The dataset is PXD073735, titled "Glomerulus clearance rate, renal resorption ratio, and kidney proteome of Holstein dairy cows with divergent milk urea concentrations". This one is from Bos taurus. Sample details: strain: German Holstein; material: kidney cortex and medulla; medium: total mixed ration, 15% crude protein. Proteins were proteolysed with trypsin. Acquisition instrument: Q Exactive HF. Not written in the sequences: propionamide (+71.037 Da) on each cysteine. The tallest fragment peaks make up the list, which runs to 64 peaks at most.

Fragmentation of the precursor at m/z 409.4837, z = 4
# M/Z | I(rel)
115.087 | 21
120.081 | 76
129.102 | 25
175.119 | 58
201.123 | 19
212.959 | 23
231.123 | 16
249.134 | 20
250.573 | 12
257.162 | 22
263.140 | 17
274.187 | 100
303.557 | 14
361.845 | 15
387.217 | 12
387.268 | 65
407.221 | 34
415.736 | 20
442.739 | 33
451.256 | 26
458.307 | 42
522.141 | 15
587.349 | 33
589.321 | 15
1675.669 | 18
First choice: KHVQLSHAFEALVR
Match probability: 0.99
Error: +0.3 ppm
Bond coverage: 7 of 13
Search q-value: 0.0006
From protein: Aromatic-L-amino-acid decarboxylase (DDC, P27718)
Residues: 380-393
Marked peaks:
ion	m/z
immonium F	120.08
y1	175.12
int. LS	201.12
b2-NH3	249.13
y2-NH3	257.16
y2	274.19
y3	387.27
b7-NH3^2	407.22
b7^2	415.74
b8-NH3^2	442.74
b8^2	451.26
y4	458.31
y5	587.35